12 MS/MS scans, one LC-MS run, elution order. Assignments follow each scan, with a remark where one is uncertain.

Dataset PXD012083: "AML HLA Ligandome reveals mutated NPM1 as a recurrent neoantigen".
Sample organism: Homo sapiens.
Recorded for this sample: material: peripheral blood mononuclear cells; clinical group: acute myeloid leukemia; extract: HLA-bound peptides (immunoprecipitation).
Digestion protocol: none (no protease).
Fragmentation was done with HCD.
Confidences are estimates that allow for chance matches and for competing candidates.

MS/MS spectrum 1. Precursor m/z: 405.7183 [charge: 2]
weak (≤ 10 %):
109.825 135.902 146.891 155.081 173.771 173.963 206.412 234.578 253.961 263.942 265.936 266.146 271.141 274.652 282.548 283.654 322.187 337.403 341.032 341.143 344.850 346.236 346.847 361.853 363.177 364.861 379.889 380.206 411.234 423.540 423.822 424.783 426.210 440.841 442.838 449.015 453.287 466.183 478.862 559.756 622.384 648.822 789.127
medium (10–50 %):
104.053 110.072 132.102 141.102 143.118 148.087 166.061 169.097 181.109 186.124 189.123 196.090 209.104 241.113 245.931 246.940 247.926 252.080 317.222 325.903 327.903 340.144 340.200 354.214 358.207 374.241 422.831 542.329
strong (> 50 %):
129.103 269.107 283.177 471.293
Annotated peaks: 132.102 [y1 +L]; 189.123 [y2 +G]; 317.222 [y3 +K]; 374.241 [y4 +G]; 471.293 [y5 +P]; 542.329 [y6 +A]; 340.200 [y7(2+) +H]; 269.107 [b2 +MH]; 340.144 [b3 +A]; 241.113 [a2]; 283.177 [internal PGK]; 354.214 [internal APGK]; 363.177 [internal HAPG]; 104.053 [imm M]; 110.072 [imm H]
Sequence: MHAPGKGL (99%)
Theoretical neutral mass: 809.4218 Da
Explained intensity: 42%
Bonds covered: 7 of 7
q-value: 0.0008

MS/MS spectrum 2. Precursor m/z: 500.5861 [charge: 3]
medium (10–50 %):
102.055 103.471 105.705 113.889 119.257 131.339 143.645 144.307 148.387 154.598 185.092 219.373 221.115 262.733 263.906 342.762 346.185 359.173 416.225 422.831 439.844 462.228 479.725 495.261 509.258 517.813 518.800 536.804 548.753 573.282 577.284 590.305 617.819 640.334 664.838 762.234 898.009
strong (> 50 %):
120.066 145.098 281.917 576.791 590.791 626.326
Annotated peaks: 120.066 [y1 +T]; 221.115 [y2 +T]; 416.225 [b4]; 509.258 [b10(2+)]; 590.791 [b11(2+) +Y]; 102.055 [y1-H2O]; 145.098 [a2]
Sequence: TASRPSSSRSYVTT (90%)
Theoretical neutral mass: 1498.7376 Da
Explained intensity: 22%
Bonds covered: 5 of 13
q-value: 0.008

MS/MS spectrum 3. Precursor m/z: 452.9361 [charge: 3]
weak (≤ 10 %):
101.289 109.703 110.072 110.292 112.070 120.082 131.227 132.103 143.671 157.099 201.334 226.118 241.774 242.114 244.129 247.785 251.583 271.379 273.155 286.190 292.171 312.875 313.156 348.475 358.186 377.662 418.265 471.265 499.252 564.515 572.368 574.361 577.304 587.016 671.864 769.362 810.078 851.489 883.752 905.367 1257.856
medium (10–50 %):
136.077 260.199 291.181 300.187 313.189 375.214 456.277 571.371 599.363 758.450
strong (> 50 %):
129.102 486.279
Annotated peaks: 132.103 [y1 +L]; 260.199 [y2 +K]; 418.265 [y4 +SA]; 574.361 [y6 +GV]; 758.450 [y8 +PS]; 358.186 [b4]; 486.279 [b5 +K]; 599.363 [b6 +L]; 300.187 [b6(2+)]; 291.181 [b6-H2O(2+)]; 571.371 [a6]; 242.114 [internal PSG]; 244.129 [internal SGV]; 499.252 [internal PSGVSA]
Sequence: GRSGKLPSGVSAKL (99%)
Theoretical neutral mass: 1355.7885 Da
Explained intensity: 35%
Bonds covered: 7 of 13
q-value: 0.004

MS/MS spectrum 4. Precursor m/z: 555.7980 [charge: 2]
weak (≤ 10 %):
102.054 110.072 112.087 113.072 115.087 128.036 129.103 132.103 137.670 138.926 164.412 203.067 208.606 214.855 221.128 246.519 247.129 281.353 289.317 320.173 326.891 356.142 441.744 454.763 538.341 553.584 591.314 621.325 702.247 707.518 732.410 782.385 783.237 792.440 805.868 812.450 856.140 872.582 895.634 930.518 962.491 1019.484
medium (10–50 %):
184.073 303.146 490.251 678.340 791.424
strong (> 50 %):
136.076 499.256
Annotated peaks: 132.103 [y1 +L]; 247.129 [y2 +D]; 591.314 [y5 +TRS]; 678.340 [y6 +S]; 791.424 [y7 +L]; 320.173 [b2 +YR]; 621.325 [b5 +LST]; 490.251 [b8(2+) +RSD]; 930.518 [y8-NH3]; 303.146 [b2-NH3]; 112.087 [imm R-NH3]; 136.076 [imm Y]
Sequence: YRLSTRSDL (99%)
Theoretical neutral mass: 1109.5829 Da
Explained intensity: 39%
Bonds covered: 6 of 8
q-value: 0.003

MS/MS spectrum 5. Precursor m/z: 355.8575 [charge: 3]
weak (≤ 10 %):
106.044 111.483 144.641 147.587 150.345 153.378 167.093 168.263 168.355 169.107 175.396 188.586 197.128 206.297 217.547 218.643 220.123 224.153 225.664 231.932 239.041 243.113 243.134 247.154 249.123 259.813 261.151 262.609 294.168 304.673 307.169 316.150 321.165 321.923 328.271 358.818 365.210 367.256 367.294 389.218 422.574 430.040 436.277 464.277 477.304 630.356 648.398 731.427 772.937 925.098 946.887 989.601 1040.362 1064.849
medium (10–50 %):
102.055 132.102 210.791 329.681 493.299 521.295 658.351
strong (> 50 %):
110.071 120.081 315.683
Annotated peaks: 132.102 [y1 +L]; 294.168 [b2 +HR]; 147.587 [b2(2+)]; 365.210 [b3 +A]; 464.277 [b4 +V]; 521.295 [b5 +G]; 261.151 [b5(2+)]; 658.351 [b6 +H]; 329.681 [b6(2+)]; 243.134 [y2-H2O]; 321.165 [b6-NH3(2+)]; 436.277 [a4]; 493.299 [a5]; 630.356 [a6]; 102.055 [imm E]; 110.071 [imm H]; 120.081 [imm F]
Sequence: HRAVGHFEL (99%)
Theoretical neutral mass: 1064.5516 Da
Explained intensity: 58%
Bonds covered: 6 of 8
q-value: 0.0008

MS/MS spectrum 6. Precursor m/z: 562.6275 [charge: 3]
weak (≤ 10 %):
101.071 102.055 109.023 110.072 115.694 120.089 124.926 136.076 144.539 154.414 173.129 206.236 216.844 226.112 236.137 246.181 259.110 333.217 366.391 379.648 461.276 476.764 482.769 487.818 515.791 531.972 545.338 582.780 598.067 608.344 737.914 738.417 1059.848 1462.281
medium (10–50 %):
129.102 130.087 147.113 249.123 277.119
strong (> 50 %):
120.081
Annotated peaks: 147.113 [y1 +K]; 246.181 [y2 +V]; 333.217 [y3 +S]; 461.276 [y4 +Q]; 608.344 [y5 +F]; 277.119 [b2 +FE]; 129.102 [y1-H2O]; 130.087 [y1-NH3]; 259.110 [b2-H2O]; 249.123 [a2]; 101.071 [imm Q]; 102.055 [imm E]; 120.081 [imm F]
Sequence: FEEM[Oxidation]RKAGIFQSVK (90%)
Theoretical neutral mass: 1684.8607 Da
Explained intensity: 67%
Bonds covered: 6 of 13
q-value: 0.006

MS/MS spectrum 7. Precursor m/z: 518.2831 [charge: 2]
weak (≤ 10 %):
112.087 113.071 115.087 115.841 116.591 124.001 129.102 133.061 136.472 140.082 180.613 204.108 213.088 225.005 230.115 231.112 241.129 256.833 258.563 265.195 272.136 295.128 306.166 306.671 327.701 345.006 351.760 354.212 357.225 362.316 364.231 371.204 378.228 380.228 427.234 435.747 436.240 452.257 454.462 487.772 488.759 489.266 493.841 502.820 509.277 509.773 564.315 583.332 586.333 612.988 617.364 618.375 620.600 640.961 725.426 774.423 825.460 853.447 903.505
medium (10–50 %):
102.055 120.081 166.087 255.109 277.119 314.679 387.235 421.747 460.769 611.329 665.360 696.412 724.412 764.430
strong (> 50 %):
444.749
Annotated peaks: 166.087 [y1 +F]; 295.128 [y2 +E]; 564.315 [y4 +RL]; 665.360 [y5 +T]; 764.430 [y6 +V]; 460.769 [y7(2+) +R]; 272.136 [b2 +DR]; 371.204 [b3 +V]; 314.679 [b5(2+) +TR]; 435.747 [b7(2+) +LE]; 277.119 [y2-H2O]; 903.505 [y7-NH3]; 452.257 [y7-NH3(2+)]; 255.109 [b2-NH3]; 611.329 [b5-NH3]; 306.166 [b5-NH3(2+)]; 724.412 [b6-NH3]; 853.447 [b7-NH3]; 427.234 [b7-NH3(2+)]; 509.277 [precursor-H2O(2+)]; 509.773 [precursor-NH3(2+)]; 357.225 [internal RVT]; 102.055 [imm E]; 112.087 [imm R-NH3]; 120.081 [imm F]
Sequence: DRVTRLEF (99%)
Theoretical neutral mass: 1034.5509 Da
Explained intensity: 49%
Bonds covered: 7 of 7
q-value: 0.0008

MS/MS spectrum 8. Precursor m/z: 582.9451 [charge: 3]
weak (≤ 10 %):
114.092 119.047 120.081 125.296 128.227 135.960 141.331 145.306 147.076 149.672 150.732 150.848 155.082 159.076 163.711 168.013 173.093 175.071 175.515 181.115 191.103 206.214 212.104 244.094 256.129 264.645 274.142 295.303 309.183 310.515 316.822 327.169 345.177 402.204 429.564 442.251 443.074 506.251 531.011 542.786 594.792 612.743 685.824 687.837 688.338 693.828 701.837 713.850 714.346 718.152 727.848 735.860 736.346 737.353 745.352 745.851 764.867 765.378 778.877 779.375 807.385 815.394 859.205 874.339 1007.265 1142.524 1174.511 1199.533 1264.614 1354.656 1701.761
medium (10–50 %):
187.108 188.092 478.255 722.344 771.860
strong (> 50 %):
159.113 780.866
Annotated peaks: 191.103 [y2 +TA]; 345.177 [y4 +PG]; 402.204 [y5 +G]; 693.828 [y13(2+)]; 737.353 [y14(2+) +S]; 780.866 [y15(2+) +S]; 187.108 [b2 +SV]; 274.142 [b3 +S]; 701.837 [b13(2+)]; 778.877 [b15(2+) +PG]; 173.093 [y2-H2O]; 327.169 [y4-H2O]; 771.860 [y15-H2O(2+)]; 256.129 [b3-H2O]; 159.113 [a2]; 147.076 [internal SS-CO]; 155.082 [internal GP]; 159.076 [internal GT]; 175.071 [internal SS]; 212.104 [internal GGP]; 120.081 [imm F]; 779.375 [b15(2+)+i]
Sequence: SVSSSSYRRMFGGPGTA (90%)
Theoretical neutral mass: 1745.8155 Da
Explained intensity: 54%
Bonds covered: 6 of 16
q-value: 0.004

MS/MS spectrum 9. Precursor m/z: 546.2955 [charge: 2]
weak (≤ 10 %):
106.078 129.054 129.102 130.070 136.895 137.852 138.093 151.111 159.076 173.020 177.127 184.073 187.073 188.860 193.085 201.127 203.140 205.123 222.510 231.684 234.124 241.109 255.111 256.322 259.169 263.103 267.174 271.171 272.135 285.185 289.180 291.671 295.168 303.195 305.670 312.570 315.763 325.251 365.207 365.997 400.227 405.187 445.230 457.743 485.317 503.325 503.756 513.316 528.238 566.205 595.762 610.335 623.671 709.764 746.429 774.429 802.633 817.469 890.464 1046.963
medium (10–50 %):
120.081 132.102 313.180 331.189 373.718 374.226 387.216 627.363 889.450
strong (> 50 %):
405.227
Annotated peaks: 132.102 [y1 +L]; 203.140 [y2 +A]; 272.135 [b2 +DR]; 400.227 [b3 +K]; 513.316 [b4 +I]; 627.363 [b5 +N]; 774.429 [b6 +F]; 889.450 [b7 +D]; 445.230 [b7(2+)]; 255.111 [b2-NH3]; 610.335 [b5-NH3]; 305.670 [b5-NH3(2+)]; 485.317 [a4]; 746.429 [a6]; 120.081 [imm F]
Sequence: DRKINFDAL (99%)
Theoretical neutral mass: 1090.5771 Da
Explained intensity: 27%
Bonds covered: 7 of 8
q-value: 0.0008

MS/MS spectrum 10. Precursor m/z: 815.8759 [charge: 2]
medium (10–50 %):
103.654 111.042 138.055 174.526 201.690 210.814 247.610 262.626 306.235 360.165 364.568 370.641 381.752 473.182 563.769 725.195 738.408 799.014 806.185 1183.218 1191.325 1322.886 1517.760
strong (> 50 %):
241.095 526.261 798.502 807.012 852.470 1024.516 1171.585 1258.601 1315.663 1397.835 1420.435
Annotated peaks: 526.261 [y4]; 738.408 [y6 +LV]; 852.470 [y7 +N]; 1024.516 [y9 +GD]; 1171.585 [y10 +F]; 1258.601 [y11 +S]; 241.095 [b4-H2O]
Sequence: GGSGGGSFGDNLVTRSY (90%)
Theoretical neutral mass: 1629.7383 Da
Explained intensity: 31%
Bonds covered: 6 of 16
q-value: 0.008

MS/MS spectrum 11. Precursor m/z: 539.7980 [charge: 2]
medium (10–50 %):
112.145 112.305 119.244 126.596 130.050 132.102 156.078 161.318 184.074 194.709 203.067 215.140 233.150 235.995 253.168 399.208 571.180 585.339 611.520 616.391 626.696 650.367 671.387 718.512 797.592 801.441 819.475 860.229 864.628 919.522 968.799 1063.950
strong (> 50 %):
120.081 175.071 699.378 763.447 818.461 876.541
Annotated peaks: 132.102 [y1 +L]; 233.150 [y2 +T]; 650.367 [y5 +RNF]; 763.447 [y6 +L]; 876.541 [y7 +L]; 203.067 [b2 +DS]; 585.339 [b5 +LLR]; 699.378 [b6 +N]; 215.140 [y2-H2O]; 175.071 [a2]; 671.387 [a6]; 120.081 [imm F]
Sequence: DSLLRNFTL (99%)
Theoretical neutral mass: 1077.5819 Da
Explained intensity: 49%
Bonds covered: 7 of 8
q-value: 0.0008

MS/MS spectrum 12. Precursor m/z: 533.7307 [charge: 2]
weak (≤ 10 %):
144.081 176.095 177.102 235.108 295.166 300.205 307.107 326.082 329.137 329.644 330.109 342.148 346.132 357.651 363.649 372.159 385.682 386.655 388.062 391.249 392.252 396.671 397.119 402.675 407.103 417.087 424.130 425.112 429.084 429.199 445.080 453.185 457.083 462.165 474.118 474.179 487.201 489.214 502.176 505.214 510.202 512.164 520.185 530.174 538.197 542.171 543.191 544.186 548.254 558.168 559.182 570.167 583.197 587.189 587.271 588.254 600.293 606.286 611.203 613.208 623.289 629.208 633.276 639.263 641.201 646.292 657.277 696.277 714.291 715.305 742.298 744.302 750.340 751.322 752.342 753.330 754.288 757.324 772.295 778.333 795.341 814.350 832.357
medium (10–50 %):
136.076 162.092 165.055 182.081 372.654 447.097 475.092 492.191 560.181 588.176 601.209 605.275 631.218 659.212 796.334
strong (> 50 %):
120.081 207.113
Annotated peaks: 182.081 [y1 +Y]; 295.166 [y2 +I]; 832.357 [y6]; 235.108 [b2 +SF]; 772.295 [b6]; 814.350 [y6-H2O]; 754.288 [b6-H2O]; 207.113 [a2]; 744.302 [a6]; 538.197 [internal YNEM]; 120.081 [imm F]; 136.076 [imm Y]
Sequence: SFYNEMIY (75%)